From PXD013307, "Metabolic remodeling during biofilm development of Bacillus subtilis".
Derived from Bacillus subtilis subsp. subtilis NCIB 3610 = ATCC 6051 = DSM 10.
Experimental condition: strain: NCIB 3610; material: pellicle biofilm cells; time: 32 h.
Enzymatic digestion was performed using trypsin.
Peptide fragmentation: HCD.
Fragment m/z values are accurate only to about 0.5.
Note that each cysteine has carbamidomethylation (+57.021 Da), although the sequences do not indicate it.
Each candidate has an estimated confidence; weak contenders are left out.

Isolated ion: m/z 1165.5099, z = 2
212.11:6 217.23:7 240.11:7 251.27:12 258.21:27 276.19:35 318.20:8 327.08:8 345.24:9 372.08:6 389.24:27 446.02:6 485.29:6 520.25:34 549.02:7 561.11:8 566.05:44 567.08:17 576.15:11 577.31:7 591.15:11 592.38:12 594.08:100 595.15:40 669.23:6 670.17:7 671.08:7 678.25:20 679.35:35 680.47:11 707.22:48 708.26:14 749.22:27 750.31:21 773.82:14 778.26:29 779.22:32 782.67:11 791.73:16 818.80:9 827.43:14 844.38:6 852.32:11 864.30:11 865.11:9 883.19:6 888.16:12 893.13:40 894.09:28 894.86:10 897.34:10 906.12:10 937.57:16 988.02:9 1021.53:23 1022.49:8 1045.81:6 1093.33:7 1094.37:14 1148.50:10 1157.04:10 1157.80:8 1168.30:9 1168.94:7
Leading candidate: [-17.0265]-QEDTHLADQTDTQDASAMIEK, 99%
Modifications: cyclisation to pyroglutamate on the N-terminus | Elemental formula: C94H148N26O41S | Monoisotopic mass: 2329.0016 Da | Precursor error: +1.6 ppm | Share of listed intensity explained: 56% | Protein: Uncharacterized protein YrvD (yrvD, O32045) | Organism: Bacillus subtilis | Order taken from the database: Q1-D3, T10-D11, T12-Q13, E20-K21
Interpreted peaks: {"y2": 276.19, "y3-NH3": 372.08, "y3": 389.24, "y4": 520.25, "a5": 566.05, "b5-H2O": 576.15, "y5": 591.15, "b5": 594.08, "b5 isotope": 595.15, "y6": 678.25, "b6": 707.22, "b6 isotope": 708.26, "y7": 749.22, "b7": 778.26, "y8": 864.30, "b8": 893.13, "b8 isotope": 894.09, "y17++": 937.57, "y18++": 988.02, "b9": 1021.53, "b9 isotope": 1022.49, "y10": 1093.33}